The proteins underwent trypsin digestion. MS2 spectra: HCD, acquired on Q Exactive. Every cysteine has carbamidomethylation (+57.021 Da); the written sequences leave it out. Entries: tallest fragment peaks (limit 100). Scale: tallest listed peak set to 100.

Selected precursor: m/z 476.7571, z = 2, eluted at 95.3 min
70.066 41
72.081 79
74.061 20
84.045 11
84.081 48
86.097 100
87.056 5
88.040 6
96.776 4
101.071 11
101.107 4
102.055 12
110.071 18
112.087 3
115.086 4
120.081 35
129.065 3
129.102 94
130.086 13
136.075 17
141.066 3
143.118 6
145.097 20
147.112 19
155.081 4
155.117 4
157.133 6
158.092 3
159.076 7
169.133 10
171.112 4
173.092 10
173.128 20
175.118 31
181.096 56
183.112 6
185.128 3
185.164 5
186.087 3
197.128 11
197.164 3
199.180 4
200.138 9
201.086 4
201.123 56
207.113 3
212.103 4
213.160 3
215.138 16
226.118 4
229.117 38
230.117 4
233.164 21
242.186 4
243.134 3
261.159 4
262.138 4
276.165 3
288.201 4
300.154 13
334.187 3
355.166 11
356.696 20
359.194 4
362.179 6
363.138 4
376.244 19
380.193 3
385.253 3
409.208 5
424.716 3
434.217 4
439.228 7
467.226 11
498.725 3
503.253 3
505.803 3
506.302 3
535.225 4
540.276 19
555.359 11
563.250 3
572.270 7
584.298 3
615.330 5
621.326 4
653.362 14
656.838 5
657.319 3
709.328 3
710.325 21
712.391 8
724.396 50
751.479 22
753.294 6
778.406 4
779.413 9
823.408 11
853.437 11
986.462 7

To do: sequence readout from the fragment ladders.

In neutral form, the 2+ precursor at m/z 476.7571 has a mass of 951.500 Da.

In the y series, reading runs from the C-terminus and begins at water plus a proton (19.018):
y1 175.118: +156.100 = R
y2 276.165: +101.047 = T
y3 439.228: +163.063 = Y
y4 540.276: +101.048 = T
y5 653.362: +113.086 = L/I
y6 724.396: +71.034 = A
y7 853.437: +129.041 = E
MH+ - last y ion: 99.07 = V

b series from the N-terminal end, starting value H+ (1.007):
b2 229.117: +228.110 = a mass that would fit D + L/I, or E + V, or M + P
b3 300.154: +71.037 = A

The peptide matched here is VEALTYTR; its mass is calculated as 951.503 Da. Note that the steps do not separate L from I.

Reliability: secure, 99%
Matched peaks: 72.081: immonium V; 74.061: immonium T; 84.045: immonium E-H2O; 86.097: immonium L/I; 102.055: immonium E; 112.087: immonium R-NH3; 136.075: immonium Y; 158.092: y1-NH3; 175.118: y1; 201.123: a2; 229.117: b2; 276.165: y2; 300.154: b3; 439.228: y3; 540.276: y4; 653.362: y5; 724.396: y6; 853.437: y7